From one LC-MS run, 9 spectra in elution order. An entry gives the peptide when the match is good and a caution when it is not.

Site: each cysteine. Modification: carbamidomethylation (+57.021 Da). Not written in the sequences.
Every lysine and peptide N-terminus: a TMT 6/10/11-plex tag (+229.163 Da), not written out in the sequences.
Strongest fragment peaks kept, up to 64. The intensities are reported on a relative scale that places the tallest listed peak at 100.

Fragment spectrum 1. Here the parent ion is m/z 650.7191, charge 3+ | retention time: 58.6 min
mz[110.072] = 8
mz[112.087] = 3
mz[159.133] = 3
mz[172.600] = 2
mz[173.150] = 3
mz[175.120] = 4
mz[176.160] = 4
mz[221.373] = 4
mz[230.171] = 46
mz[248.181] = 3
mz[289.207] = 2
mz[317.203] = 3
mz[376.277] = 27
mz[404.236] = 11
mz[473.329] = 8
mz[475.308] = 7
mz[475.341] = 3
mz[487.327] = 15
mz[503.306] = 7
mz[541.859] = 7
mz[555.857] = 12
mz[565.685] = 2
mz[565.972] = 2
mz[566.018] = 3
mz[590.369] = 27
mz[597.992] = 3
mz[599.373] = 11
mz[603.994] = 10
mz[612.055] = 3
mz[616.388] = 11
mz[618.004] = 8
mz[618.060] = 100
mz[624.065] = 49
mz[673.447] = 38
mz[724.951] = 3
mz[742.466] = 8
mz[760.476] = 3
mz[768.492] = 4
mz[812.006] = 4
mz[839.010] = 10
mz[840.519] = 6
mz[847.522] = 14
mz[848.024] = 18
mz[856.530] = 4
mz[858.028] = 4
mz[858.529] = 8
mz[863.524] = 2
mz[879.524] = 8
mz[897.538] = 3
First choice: SSVIKHS[+79.9663]PTVK
Assignment confidence: firm, 99%
Other possibilities: nothing close
Mods: phosphorylation on S7
Interpreted peaks: y1 376.277, y2 475.341, y4 673.447, b1 317.203, b2 404.236, b3 503.306, b4 616.388, b5 2+ 487.327, b6 2+ 555.857, y5-H3PO4 742.466, y6-H3PO4 879.524, y10-H3PO4 2+ 768.492, b7-H3PO4 2+ 590.369, a1 289.207, a3 475.308, prec-H3PO4 3+ 618.060, immonium H 110.072, intact tag 230.171

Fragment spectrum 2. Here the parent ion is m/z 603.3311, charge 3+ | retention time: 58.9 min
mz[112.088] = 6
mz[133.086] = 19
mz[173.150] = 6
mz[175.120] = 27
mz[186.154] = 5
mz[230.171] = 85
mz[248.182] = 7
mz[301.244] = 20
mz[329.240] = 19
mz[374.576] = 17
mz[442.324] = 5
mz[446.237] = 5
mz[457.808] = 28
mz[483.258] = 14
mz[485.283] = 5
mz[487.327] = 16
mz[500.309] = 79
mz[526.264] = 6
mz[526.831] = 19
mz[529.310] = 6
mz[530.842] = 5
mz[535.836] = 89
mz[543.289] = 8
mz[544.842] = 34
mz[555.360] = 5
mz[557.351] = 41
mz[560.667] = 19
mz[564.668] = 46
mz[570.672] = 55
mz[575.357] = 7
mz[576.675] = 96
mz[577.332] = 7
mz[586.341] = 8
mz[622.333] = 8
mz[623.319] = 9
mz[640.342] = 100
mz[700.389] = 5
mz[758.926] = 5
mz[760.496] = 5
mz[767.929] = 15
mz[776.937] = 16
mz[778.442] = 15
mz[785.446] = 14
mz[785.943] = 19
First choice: VLDKSS[+79.9663]PPPSSR
Assignment confidence: good, 90%
Other possibilities: VLDKS[+79.9663]SPPPSSR - speculative, 10%
The fragments leave the site open.
Mods: phosphorylation on S6
Interpreted peaks for the leading candidate: y1 175.120, y4 446.237, y5 543.289, y6 640.342, b1 329.240, b2 442.324, b3 557.351, b4 2+ 457.808, y5-NH3 526.264, y6-H2O 622.333, y6-NH3 623.319, y9-H3PO4 2+ 577.332, b6-H3PO4 2+ 535.836, a1 301.244, prec-H3PO4 3+ 570.672, immonium R-NH3 112.088, intact tag 230.171

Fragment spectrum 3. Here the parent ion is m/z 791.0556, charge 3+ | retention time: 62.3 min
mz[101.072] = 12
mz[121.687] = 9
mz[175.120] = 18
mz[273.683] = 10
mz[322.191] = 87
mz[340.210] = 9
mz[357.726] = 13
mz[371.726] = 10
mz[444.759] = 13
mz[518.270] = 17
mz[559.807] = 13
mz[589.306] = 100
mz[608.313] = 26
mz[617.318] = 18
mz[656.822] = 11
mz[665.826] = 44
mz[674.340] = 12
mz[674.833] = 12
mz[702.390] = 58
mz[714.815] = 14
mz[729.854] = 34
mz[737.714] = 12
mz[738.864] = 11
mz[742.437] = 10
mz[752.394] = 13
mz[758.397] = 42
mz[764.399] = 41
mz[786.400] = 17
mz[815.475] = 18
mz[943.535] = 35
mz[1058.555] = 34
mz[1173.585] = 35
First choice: SRTS[+79.9663]VQTEDDQLIAGQSAR
Assignment confidence: tentative, 45%
Other possibilities: S[+79.9663]RTSVQTEDDQLIAGQSAR - speculative, 35%; SRT[+79.9663]SVQTEDDQLIAGQSAR - speculative, 15%
The fragments leave the site open.
Interpreted peaks for the leading candidate: y1 175.120, y5 518.270, y6 589.306, y7 702.390, y8 815.475, y9 943.535, y10 1058.555, y11 1173.585, b10 2+ 714.815, b4-H3PO4 2+ 322.191, b5-H3PO4 742.437, b5-H3PO4 2+ 371.726, b9-H3PO4 2+ 608.313, b10-H3PO4 2+ 665.826, b11-H3PO4 2+ 729.854, b12-H3PO4 2+ 786.400, prec-H3PO4 3+ 758.397, immonium Q 101.072

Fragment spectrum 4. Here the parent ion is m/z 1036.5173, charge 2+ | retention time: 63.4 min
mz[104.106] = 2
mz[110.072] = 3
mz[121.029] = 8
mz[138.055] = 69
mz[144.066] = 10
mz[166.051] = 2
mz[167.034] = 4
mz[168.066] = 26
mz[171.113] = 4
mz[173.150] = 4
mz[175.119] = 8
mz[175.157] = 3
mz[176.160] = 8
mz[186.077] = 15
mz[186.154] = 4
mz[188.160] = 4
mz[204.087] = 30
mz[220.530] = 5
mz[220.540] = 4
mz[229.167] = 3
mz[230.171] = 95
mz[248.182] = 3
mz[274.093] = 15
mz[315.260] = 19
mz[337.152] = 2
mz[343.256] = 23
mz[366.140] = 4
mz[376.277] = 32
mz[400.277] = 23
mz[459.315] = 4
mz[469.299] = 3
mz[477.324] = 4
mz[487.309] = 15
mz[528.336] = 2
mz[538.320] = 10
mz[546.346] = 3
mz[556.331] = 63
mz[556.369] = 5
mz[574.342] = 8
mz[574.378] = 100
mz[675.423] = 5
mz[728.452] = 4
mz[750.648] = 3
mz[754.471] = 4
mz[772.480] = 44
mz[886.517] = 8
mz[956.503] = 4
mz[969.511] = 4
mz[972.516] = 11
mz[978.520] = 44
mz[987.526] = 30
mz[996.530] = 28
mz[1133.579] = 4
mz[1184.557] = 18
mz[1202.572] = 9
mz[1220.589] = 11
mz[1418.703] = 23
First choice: LGSS[+79.9663]PTSSCNPTPTK
Assignment confidence: tentative, 55%
Other possibilities: LGSSPTS[+79.9663]SCNPTPTK - speculative, 20%; LGSSPT[+79.9663]SSCNPTPTK - speculative, 20%
The fragments leave the site open.
Interpreted peaks for the leading candidate: y1 376.277, y2 477.324, y3 574.378, y4 675.423, y5 772.480, y6 886.517, y8 1133.579, y11 1418.703, b1 343.256, b2 400.277, b3 487.309, y3-H2O 556.369, y5-H2O 754.471, b3-H2O 469.299, b4-H3PO4 556.331, b10-H3PO4 1202.572, a1 315.260, a3 459.315, prec-H3PO4 2+ 987.526, intact tag 230.171

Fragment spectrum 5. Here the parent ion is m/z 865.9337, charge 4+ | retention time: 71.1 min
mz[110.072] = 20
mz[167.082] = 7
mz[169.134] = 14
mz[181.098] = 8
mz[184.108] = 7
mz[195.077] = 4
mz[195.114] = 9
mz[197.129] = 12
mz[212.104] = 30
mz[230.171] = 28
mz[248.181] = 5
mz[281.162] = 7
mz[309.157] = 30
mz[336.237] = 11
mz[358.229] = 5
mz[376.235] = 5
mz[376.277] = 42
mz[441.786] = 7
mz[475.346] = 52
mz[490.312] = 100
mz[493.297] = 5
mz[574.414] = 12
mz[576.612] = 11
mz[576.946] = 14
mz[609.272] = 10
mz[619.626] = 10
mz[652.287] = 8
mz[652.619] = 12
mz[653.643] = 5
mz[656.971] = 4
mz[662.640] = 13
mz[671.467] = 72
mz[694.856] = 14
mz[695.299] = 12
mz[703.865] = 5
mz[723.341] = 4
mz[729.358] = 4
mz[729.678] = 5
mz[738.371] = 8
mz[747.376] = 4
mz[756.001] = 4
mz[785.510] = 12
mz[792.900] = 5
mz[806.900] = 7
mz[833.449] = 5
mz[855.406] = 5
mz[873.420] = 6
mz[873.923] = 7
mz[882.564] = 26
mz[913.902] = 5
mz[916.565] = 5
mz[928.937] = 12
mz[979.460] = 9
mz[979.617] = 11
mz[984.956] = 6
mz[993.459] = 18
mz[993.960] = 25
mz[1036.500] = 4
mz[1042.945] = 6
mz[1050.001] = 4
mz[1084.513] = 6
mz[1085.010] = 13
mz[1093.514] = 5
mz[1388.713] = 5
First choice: QKSNS[+79.9663]QCDSHDEEISPTPPNPVVK
Assignment confidence: good, 90%
Other possibilities: QKS[+79.9663]NSQCDSHDEEISPTPPNPVVK - speculative, 5%
The fragments leave the site open.
Mods: phosphorylation on S5
Interpreted peaks for the leading candidate: y1 376.277, y2 475.346, y3 574.414, y4 671.467, y4 2+ 336.237, y5 785.510, y6 882.564, y6 2+ 441.786, y7 979.617, y7 2+ 490.312, b1 358.229, b4 916.565, b11 3+ 609.272, b12 3+ 652.287, b13 3+ 695.299, b5-H3PO4 2+ 493.297, b8-H3PO4 1388.713, b8-H3PO4 2+ 694.856, b9-H3PO4 2+ 738.371, b10-H3PO4 2+ 806.900, b12-H3PO4 2+ 928.937, b13-H3PO4 2+ 993.459, b14-H3PO4 2+ 1050.001, b15-H3PO4 2+ 1093.514, int. PV-CO 169.134, int. PN-CO 184.108, int. PP 195.114, int. PV 197.129, int. PN 212.104, int. PPN 309.157, immonium H 110.072, intact tag 230.171, b12 3+ 13C 652.619, b13-H3PO4 2+ 13C 993.960

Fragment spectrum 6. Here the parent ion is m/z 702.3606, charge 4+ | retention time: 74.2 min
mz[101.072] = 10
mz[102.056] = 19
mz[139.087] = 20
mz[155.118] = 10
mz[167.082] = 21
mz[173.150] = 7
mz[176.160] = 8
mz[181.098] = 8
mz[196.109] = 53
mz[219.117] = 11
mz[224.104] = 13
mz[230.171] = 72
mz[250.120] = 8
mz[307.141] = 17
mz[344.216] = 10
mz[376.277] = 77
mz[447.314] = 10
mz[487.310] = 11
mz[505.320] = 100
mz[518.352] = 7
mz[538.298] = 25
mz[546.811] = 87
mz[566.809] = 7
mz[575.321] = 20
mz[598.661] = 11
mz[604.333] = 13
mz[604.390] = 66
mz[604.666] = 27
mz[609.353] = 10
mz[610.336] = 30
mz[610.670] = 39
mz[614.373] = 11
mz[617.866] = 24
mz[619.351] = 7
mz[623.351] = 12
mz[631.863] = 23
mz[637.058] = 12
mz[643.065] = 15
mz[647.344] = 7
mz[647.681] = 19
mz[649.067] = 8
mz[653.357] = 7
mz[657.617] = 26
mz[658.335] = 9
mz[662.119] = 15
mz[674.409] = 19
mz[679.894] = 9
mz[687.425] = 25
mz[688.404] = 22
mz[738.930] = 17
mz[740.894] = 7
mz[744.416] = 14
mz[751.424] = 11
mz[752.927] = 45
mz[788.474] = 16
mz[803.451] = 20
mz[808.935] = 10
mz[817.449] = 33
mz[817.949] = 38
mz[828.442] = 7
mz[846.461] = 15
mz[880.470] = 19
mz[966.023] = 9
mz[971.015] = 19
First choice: RRPGPSPDGLLEEGS[+79.9663]PTM[+15.9949]VEK
Assignment confidence: firm, 98%
Other possibilities: nothing close
Mods: phosphorylation on S15 and oxidation on M18
Interpreted peaks: y1 376.277, y2 505.320, y3 604.390, y4 751.424, b8 2+ 546.811, b9 2+ 575.321, b10 2+ 631.863, b11 2+ 688.404, b12 2+ 752.927, b13 2+ 817.449, y2-H2O 487.310, y4-CH4SO 687.425, y5-CH4SO 788.474, b8-NH3 2+ 538.298, b9-NH3 2+ 566.809, b10-NH3 2+ 623.351, b11-NH3 2+ 679.894, b12-NH3 2+ 744.416, b13-NH3 2+ 808.935, b15-H3PO4 2+ 880.470, immonium E 102.056, intact tag 230.171, b13 2+ 13C 817.949

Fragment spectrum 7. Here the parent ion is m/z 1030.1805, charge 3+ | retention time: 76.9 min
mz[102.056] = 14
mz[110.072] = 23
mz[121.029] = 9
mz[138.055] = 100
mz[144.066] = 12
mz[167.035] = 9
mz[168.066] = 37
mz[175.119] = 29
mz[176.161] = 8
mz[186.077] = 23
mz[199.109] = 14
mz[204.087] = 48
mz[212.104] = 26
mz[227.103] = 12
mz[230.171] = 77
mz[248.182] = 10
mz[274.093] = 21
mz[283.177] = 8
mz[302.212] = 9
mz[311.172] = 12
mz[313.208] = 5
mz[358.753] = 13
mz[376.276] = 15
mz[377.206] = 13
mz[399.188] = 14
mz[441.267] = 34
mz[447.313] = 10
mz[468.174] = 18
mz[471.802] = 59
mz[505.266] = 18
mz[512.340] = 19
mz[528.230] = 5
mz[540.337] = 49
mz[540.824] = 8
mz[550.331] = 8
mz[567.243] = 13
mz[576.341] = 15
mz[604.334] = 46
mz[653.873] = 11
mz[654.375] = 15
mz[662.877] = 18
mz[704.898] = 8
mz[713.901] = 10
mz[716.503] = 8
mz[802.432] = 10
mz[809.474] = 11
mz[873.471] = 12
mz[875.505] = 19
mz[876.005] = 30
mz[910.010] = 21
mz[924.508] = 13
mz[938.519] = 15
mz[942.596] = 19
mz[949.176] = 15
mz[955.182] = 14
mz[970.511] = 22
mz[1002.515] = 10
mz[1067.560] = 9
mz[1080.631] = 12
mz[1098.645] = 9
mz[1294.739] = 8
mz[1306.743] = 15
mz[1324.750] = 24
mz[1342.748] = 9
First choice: M[+15.9949]QVPTAEEM[+15.9949]SSLTPESS[+79.9663]PELAKR
Assignment confidence: good, 90%
Other possibilities: M[+15.9949]QVPTAEEM[+15.9949]SSLTPES[+79.9663]SPELAKR - speculative, 10%
The fragments leave the site open.
Mods: oxidation on M1, oxidation on M9 and phosphorylation on S17
Interpreted peaks for the leading candidate: y1 175.119, y3 2+ 302.212, y4 716.503, y4 2+ 358.753, y6 942.596, y6 2+ 471.802, b1 377.206, b2 505.266, b3 604.334, b5 802.432, b6 873.471, b7 1002.515, y8-H3PO4 1098.645, y10-H3PO4 1324.750, y10-H3PO4 2+ 662.877, b2-CH4SO 441.267, b3-CH4SO 540.337, b6-CH4SO 809.474, b7-CH4SO 938.519, b8-CH4SO 1067.560, a3 576.341, int. PTAE 399.188, int. PTAEE 528.230, immonium E 102.056, intact tag 230.171

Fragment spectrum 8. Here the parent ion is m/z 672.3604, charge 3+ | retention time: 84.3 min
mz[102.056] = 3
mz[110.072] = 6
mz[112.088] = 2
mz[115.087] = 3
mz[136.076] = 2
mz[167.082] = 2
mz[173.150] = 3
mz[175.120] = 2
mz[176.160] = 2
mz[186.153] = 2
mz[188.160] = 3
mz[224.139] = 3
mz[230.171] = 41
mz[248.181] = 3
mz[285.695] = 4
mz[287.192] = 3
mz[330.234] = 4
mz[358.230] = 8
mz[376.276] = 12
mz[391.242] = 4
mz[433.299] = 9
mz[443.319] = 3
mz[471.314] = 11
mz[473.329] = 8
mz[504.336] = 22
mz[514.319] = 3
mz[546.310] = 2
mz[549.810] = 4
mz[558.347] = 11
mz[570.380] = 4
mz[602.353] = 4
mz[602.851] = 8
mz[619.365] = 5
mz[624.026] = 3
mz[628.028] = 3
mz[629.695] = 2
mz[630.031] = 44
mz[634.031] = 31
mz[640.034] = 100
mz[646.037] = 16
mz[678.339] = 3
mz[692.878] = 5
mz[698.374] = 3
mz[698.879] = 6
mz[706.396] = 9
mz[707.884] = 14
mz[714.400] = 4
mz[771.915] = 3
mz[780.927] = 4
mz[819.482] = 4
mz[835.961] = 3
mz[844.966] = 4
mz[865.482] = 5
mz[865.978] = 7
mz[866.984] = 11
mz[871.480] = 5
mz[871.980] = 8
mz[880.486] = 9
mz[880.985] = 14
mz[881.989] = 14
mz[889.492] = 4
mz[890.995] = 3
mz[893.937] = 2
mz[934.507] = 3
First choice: GALSSS[+79.9663]LRDLSDAGK
Assignment confidence: tentative, 50%
Other possibilities: GALSS[+79.9663]SLRDLSDAGK - tentative, 45%
The fragments leave the site open.
Interpreted peaks for the leading candidate: y1 376.276, y2 433.299, y3 504.336, y4 619.365, y5 706.396, y6 819.482, y7 934.507, y9 2+ 602.353, b1 287.192, b2 358.230, b3 471.314, b4 558.347, b6-H3PO4 714.400, b9-H3PO4 2+ 549.810, a2 330.234, a3 443.319, immonium R-NH3 112.088, intact tag 230.171

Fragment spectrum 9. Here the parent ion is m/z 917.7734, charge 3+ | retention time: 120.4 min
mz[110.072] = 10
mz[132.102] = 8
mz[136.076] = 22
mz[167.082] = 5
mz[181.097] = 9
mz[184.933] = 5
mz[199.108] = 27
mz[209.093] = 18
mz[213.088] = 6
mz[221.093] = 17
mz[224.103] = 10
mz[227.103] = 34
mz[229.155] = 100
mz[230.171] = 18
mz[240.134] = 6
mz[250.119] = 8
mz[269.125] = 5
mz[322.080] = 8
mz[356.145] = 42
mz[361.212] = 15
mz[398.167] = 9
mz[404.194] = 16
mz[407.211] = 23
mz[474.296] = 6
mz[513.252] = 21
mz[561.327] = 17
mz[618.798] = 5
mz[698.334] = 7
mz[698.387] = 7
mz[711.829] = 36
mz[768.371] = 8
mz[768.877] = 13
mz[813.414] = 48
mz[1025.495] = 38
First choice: MLSHDPDPNGELLPGS[+79.9663]PTPEEPI
Assignment confidence: tentative, 55%
Other possibilities: MLSHDPDPNGELLPGSPT[+79.9663]PEEPI - tentative, 45%
The fragments leave the site open.
Interpreted peaks for the leading candidate: y1 132.102, y2 229.155, b1 361.212, b2 474.296, b3 561.327, b4 698.387, b5 813.414, b5 2+ 407.211, b7 1025.495, b7 2+ 513.252, b9 2+ 618.798, b11 2+ 711.829, b12 2+ 768.371, int. PT-H2O 181.097, int. PT 199.108, int. PE-H2O 209.093, int. DP 213.088, int. PE 227.103, int. PNG 269.125, int. PGS[+79.9663] 322.080, int. PEE 356.145, int. PNGE 398.167, immonium H 110.072, intact tag 230.171, b12 2+ 13C 768.877

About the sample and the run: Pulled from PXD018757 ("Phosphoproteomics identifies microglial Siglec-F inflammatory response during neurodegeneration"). The analysed material came from Mus musculus. The digest was prepared with trypsin. Fragmentation method: HCD.